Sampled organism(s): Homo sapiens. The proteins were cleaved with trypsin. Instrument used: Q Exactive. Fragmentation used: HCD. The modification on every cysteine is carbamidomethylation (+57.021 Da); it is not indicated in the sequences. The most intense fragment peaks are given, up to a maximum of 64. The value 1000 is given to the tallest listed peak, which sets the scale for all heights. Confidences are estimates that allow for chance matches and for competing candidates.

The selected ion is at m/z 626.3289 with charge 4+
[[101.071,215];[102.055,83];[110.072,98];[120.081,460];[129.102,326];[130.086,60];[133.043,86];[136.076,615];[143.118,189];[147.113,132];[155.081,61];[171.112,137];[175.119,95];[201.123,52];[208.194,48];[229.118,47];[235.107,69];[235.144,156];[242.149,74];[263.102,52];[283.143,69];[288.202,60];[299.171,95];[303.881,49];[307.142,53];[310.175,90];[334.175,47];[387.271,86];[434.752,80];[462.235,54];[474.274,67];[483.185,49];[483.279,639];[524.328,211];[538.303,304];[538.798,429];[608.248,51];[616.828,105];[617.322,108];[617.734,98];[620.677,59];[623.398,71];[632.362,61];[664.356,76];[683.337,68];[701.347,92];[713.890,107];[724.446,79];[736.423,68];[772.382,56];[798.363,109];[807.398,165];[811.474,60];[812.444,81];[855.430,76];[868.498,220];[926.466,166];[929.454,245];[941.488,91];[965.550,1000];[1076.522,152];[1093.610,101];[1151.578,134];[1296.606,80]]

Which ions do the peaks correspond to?
965.55 → y9
483.28 → y9++
136.08 → Y immonium
120.08 → F immonium
538.80 → y10-NH3++
538.30 → y10-H2O++
929.45 → b8
868.50 → y8
101.07 → Q immonium
524.33 → y4
143.12 → int GI-CO
1076.52 → b9
171.11 → int GI
713.89 → y13++
1093.61 → y10
110.07 → H immonium
175.12 → y1
299.17 → int GIQ
701.35 → b6
387.27 → y3
1296.61 → b11
434.75 → y8++
724.45 → y6
242.15 → int IQ
623.40 → y5
235.11 → int DF-CO
683.34 → b6-H2O
474.27 → y9-H2O++
155.08 → int PG
632.36 → y12++
288.20 → y2
811.47 → y7
462.24 → int YGIQ
263.10 → int DF
201.12 → int TV
483.19 → int DFYG
229.12 → int LD
334.18 → int YGI

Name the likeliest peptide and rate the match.
  LKDDQTLDFYGIQPGSTVHVLR 99%

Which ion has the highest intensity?
The m/z 965.550 peak is y9, meaning the last 9 residues (PGSTVHVLR), charge 1+.